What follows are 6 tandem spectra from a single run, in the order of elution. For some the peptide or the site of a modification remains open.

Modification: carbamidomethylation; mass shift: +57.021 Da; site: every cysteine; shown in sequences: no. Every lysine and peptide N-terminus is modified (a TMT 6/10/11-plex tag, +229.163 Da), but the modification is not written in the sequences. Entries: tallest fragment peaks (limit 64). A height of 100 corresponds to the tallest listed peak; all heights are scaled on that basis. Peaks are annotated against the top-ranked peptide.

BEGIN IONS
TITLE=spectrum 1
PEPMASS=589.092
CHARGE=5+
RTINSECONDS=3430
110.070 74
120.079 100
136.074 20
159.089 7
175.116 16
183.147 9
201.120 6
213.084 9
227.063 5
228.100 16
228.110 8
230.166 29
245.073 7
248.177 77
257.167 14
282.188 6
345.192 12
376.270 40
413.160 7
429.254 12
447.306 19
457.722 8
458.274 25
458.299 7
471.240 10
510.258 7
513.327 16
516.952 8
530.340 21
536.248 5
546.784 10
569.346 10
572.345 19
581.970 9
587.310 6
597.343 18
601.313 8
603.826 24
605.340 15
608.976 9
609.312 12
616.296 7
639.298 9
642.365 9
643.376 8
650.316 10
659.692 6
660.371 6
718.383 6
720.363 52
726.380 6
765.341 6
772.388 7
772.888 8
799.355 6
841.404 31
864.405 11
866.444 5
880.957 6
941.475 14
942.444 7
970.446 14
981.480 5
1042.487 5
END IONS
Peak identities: H immonium (110.070); F immonium (120.079); Y immonium (136.074); DP internal (213.084); DE-H2O internal (227.063); intact tag (230.166); DE internal (245.073); y2²⁺ (257.167); b1 (345.192); y1 (376.270); b2 (458.274); y6²⁺ (471.240); y2 (513.327); b3 (605.340); y3 (642.365); b4 (720.363); y6 (941.475)
Peptide: DLFDPIIEERHGGYQ[Deamidated]PSDEHK
Confidence: fair, 65%
Lower-ranked matches: DLFDPIIEERHGGYQPSDEHK as its M+1 isotope [speculative, 25%]
The extra dalton could be deamidation or an isotope peak.
Measured neutral mass: 2940.424 Da

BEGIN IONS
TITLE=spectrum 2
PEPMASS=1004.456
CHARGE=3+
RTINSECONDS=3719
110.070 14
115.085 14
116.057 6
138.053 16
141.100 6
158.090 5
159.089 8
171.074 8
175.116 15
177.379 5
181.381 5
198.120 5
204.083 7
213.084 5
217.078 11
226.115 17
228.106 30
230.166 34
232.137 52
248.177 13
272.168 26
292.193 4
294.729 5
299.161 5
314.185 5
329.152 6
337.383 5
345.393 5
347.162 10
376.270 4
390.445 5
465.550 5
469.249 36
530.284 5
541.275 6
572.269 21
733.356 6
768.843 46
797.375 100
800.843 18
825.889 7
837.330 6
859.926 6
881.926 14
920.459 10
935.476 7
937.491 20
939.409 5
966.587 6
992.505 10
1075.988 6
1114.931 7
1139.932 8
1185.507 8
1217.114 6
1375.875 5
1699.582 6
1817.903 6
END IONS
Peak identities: y1-NH3 (158.090); W immonium (159.089); y1 (175.116); QP-CO internal (198.120); PD internal (213.084); QP internal (226.115); intact tag (230.166); y2 (232.137); y3-H2O (329.152); y3 (347.162); b6²⁺ (469.249); b8²⁺ (541.275); y5 (572.269); y7 (797.375); b12²⁺ (800.843); b6-NH3 (920.459); b6 (937.491); y10 (1185.507)
Peptide: NRQPPDSGPM[Oxidation]CDLLWSDPQPQN[Deamidated]GR
Confidence: good, 90%
Molecular formula: C123[13C]4H196N37[15N]O43S2
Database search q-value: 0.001
Measured neutral mass: 3010.346 Da
Residues whose order the peaks leave open: N1-D6, S7-G8, P9-D12, W15-D17, P18-Q19, P20-Q21

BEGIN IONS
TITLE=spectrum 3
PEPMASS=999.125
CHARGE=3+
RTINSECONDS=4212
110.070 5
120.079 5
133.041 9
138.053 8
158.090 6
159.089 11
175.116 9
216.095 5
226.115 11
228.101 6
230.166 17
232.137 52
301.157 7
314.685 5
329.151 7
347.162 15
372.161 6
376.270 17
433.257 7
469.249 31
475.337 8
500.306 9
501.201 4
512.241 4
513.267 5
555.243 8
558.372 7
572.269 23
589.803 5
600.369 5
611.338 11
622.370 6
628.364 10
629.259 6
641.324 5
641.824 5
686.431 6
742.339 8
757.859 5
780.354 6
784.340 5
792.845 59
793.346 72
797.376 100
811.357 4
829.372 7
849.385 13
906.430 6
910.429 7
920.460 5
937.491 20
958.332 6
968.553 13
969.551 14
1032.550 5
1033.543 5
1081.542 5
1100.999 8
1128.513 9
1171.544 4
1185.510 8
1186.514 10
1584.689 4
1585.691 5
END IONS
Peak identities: C(cam) immonium (133.041); y1-NH3 (158.090); W immonium (159.089); y1 (175.116); QP internal (226.115); intact tag (230.166); y2 (232.137); b3²⁺ (314.685); y3-H2O (329.151); y3 (347.162); b6²⁺ (469.249); b2 (500.306); y5-NH3 (555.243); y5 (572.269); b9²⁺ (589.803); a3 (600.369); b3-NH3 (611.338); b3 (628.364); y7-NH3 (780.354); b12-NH3²⁺ (784.340); b12²⁺ (792.845); b12²⁺+i (793.346); y7 (797.376); b13²⁺ (849.385); b6-NH3 (920.460); b6 (937.491); b8 (1081.542); y10 (1185.510); y10+i (1186.514); b12 (1584.689); b12+i (1585.691)
Peptide: NRQPPDSGPMCDLLWSDPQPQN[Deamidated]GR
Confidence: firm, 99%
Molecular formula: C123[13C]4H196N37[15N]O42S2
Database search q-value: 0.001
Measured neutral mass: 2994.353 Da
Residues whose order the peaks leave open: N1-R2, P4-D6, S7-G8, M10-D12, W15-D17, P18-Q19, P20-Q21

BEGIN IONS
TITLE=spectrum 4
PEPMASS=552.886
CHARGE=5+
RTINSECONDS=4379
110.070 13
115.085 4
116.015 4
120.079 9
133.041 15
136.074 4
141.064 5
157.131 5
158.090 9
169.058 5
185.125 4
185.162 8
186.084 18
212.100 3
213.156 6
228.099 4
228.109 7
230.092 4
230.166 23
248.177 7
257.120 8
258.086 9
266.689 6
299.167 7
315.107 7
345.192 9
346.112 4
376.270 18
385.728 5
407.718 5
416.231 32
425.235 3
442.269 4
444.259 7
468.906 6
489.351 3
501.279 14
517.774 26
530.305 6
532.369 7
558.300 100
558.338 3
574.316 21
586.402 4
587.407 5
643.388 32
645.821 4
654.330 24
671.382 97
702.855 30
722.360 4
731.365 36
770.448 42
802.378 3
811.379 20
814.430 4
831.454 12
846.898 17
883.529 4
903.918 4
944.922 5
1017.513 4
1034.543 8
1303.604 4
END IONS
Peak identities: C(cam) immonium (133.041); LA-CO internal (157.131); AN-CO internal (158.090); LA internal (185.125); IV-CO internal (185.162); AN internal (186.084); IV internal (213.156); PC-CO internal (230.092); intact tag (230.166); ANA internal (257.120); PC internal (258.086); y2²⁺ (266.689); LAN internal (299.167); CGP internal (315.107); b1 (345.192); NAC internal (346.112); y1 (376.270); y4-H2O²⁺ (416.231); y4²⁺ (425.235); b2 (444.259); y9³⁺ (468.906); b3 (501.279); y6²⁺ (517.774); a4 (530.305); y2 (532.369); b4 (558.300); y7²⁺ (574.316); a5 (643.388); y8-NH3²⁺ (645.821); y8²⁺ (654.330); b5 (671.382); y9²⁺ (702.855); y10-H2O²⁺ (722.360); y10²⁺ (731.365); b6 (770.448); y11-H2O²⁺ (802.378); y11²⁺ (811.379); y4-H2O (831.454); y12²⁺ (846.898); b7 (883.529); y13²⁺ (903.918); y6-NH3 (1017.513); y6 (1034.543)
Peptide: DVGGIVLANACGPCIGQW[Oxidation]DRK
Confidence: fair, 75%
Measured neutral mass: 2759.394 Da

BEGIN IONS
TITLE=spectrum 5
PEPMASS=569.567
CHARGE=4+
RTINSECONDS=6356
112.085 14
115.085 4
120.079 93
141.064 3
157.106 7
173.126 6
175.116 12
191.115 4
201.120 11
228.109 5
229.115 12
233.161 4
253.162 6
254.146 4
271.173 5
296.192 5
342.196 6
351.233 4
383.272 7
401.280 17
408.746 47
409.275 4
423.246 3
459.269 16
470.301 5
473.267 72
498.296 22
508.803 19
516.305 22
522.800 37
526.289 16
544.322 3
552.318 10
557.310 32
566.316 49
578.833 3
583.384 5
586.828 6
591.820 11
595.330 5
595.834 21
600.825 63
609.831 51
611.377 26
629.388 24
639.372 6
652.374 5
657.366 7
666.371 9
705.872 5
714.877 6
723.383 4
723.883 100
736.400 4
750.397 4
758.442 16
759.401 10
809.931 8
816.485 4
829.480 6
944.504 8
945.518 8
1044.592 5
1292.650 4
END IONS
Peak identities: none made
Peptide: not identified
Measured neutral mass: 2274.239 Da

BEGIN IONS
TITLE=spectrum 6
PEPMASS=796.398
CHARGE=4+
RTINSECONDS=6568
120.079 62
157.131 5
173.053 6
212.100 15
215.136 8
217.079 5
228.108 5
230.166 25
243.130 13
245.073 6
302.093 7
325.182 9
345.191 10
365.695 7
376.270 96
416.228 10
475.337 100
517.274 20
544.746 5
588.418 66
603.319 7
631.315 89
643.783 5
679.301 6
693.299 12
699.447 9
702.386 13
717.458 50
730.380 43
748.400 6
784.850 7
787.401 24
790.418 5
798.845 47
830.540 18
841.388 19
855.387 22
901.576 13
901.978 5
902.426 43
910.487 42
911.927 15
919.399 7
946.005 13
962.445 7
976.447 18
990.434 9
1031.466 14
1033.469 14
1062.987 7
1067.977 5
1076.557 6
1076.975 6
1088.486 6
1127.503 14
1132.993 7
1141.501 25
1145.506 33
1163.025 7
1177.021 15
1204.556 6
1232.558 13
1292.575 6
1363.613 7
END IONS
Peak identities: F immonium (120.079); GD internal (173.053); PN internal (212.100); LE-CO internal (215.136); SE internal (217.079); intact tag (230.166); LE internal (243.130); DE internal (245.073); GDE internal (302.093); PNI internal (325.182); b1 (345.191); y1 (376.270); b2 (416.228); y2 (475.337); b3 (517.274); y3 (588.418); a4 (603.319); b4 (631.315); y4-H2O (699.447); a5 (702.386); y4 (717.458); b5 (730.380); y11²⁺ (748.400); b6 (787.401); y5 (830.540); y6 (901.576); y14-NH3²⁺ (901.978); b7 (902.426); y14²⁺ (910.487); y15²⁺ (946.005); b8 (1031.466); y18²⁺ (1076.557); b9 (1088.486); b10-H2O (1127.503); b10 (1145.506); b11 (1292.575); b12 (1363.613)
Peptide: DATNVGDEGGFAPNILENSEALELVK with a sodium ion in place of a proton (+21.982 Da); the site is not settled
Confidence: good, 90%
Measured neutral mass: 3181.563 Da

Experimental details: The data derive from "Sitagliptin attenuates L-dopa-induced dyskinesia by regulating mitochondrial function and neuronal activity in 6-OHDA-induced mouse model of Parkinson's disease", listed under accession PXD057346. The sample originates from Mus musculus. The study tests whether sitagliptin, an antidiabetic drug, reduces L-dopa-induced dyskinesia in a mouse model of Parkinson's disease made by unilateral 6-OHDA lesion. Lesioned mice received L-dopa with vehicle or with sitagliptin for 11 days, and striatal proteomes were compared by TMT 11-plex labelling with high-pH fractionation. Experimental condition: run type: fraction series; material: striatum; mixed conditions: vehicle + L-dopa and sitagliptin + L-dopa; fraction: fraction 11. Digestion was done with trypsin. Acquired on Orbitrap Exploris 240 with HCD.